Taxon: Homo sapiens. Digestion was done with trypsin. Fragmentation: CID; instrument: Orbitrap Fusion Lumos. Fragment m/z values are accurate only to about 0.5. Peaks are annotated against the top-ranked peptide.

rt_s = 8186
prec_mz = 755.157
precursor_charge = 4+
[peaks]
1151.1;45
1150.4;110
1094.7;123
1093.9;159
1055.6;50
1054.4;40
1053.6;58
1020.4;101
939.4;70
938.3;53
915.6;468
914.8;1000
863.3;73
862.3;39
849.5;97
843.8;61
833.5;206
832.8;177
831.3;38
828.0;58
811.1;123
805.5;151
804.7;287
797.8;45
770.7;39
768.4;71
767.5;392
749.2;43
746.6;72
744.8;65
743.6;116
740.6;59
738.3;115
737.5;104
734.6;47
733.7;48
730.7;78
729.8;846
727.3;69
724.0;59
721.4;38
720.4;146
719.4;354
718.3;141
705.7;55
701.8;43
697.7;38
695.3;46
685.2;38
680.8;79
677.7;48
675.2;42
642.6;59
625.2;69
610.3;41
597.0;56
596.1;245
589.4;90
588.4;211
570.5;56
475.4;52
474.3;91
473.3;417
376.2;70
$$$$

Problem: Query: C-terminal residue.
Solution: That is lysine (K).

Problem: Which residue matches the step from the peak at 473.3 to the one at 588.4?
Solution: A gap of 115.1 fits aspartate (D), residue mass 115.0.

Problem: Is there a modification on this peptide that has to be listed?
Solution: Yes, record a TMT 6/10/11-plex tag on the N-terminus, a TMT 6/10/11-plex tag on K2 and a TMT 6/10/11-plex tag on K20.

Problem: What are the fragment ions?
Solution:
y1 376.2
y2 473.3
y2 13C 474.3
y3-H2O 570.5
y3 588.4
y3 13C 589.4
y8++ 596.1
y4 719.4
y4 13C 720.4
b10++ 804.7
y12++ 828.0
b12++ 914.8
b14++ 1020.4
b15++ 1093.9
b16++ 1150.4

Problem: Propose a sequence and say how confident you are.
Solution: {"[TMT6plex]-EK[TMT6plex]ADAIYNMIGYPNFIMDPK[TMT6plex]": "near certain"}

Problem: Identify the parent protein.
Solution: Endothelin-converting enzyme 1 (ECE1, P42892), residues 495 to 514.

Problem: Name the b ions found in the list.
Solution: b10, b12, b14, b15 and b16.